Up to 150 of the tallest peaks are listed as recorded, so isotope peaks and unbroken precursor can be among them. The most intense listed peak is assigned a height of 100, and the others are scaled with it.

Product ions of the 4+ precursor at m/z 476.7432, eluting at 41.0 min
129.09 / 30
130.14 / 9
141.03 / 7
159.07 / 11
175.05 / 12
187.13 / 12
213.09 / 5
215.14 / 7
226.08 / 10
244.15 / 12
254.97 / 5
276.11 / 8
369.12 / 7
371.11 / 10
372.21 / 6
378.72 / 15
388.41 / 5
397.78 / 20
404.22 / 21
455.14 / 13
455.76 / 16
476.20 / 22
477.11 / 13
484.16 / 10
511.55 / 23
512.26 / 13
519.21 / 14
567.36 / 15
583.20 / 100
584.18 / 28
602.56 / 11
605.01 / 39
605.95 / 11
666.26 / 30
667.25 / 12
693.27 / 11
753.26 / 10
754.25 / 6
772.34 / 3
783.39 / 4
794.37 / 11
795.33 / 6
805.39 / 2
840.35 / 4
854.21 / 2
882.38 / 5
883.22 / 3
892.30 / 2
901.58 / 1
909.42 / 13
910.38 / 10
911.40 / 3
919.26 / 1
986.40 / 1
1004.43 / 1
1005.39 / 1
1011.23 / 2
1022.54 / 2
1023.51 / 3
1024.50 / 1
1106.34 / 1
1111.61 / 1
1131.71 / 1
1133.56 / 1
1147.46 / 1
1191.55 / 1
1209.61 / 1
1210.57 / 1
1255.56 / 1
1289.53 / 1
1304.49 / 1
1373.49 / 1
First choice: [Acetyl]-GDRPDLGEIDKFDKTR (secure)
Precursor error: +0.1 ppm
Matched intensity: 61%
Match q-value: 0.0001
Neutral mass: 1902.944 Da
Stretches of unproven order: P4-D5
Annotated peaks:
175.05 → y1
276.11 → y2
404.22 → y3
519.21 → y4
666.26 → y5
794.37 → y6
909.42 → y7
455.14 → y7^2
1022.54 → y8
605.01 → y10^2
602.56 → y15^3
215.14 → b2
371.11 → b3
583.20 → b5
753.26 → b7
882.38 → b8
693.27 → b12^2
567.36 → y9-18^2
397.78 → y6^2 or y10-18^3
512.26 → y8^2 or y13^3
584.18 → b5 13C
667.25 → y5 13C
754.25 → b7 13C
795.33 → y6 13C
883.22 → b8 13C

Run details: The sample analysed here came from Xenopus laevis. The sample: material: egg extract; extract: biotinylated H3.3 N-terminal tail peptide pull-down, streptavidin beads. Protein digestion was performed with trypsin. Mass spectrometer Orbitrap Fusion, fragmentation HCD. Fragments were measured at unit resolution, so match them within 0.5 m/z.